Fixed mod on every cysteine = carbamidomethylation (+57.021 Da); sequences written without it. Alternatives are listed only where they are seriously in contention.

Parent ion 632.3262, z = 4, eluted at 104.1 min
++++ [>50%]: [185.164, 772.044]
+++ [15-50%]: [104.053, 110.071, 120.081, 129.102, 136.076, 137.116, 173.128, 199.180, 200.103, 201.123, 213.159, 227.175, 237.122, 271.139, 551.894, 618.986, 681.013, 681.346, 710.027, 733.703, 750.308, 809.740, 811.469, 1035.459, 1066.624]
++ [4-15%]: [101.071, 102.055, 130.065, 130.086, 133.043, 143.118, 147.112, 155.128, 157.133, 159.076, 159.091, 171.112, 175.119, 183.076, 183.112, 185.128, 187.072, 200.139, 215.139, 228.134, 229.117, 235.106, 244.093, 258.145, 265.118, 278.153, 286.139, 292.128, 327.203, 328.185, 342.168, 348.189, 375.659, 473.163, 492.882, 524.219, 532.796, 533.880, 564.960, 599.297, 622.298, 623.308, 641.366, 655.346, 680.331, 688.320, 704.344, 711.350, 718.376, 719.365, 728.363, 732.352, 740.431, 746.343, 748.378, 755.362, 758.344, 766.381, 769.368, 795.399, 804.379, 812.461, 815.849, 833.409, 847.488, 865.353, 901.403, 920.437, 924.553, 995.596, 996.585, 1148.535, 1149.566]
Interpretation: VLDASWYSPGTREARKEYLER
Estimated confidence: 90%
Close rivals: nothing close
PTMs: none; Chemical formula: C112H172N32O35; Source protein: Thiosulfate sulfurtransferase (TST, Q16762); Position in protein: 31-51; Stretches of unproven order: Y7-E13, A14-E20
Fragment ions: 175.119 y1 +R, 532.796 y8(2+), 618.986 y15(3+), 681.013 y16(3+) +W, 710.027 y17(3+) +S, 733.703 y18(3+) +A, 772.044 y19(3+) +D, 809.740 y20(3+) +L, 213.159 b2 +VL, 328.185 b3 +D, 185.164 a2, 102.055 immonium E, 136.076 immonium Y, 159.091 immonium W, 681.346 y16(3+) M+1

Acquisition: Material from Homo sapiens was analysed. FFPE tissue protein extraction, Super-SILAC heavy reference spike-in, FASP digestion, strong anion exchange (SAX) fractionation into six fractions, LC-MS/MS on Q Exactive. Conditions of this sample: material: prostate tissue (FFPE radical prostatectomy); extract: whole cell protein extract, SAX fractionated; method: Super-SILAC spike-in reference, Q Exactive. Peptides were produced with trypsin as the protease. Ions fragmented via HCD.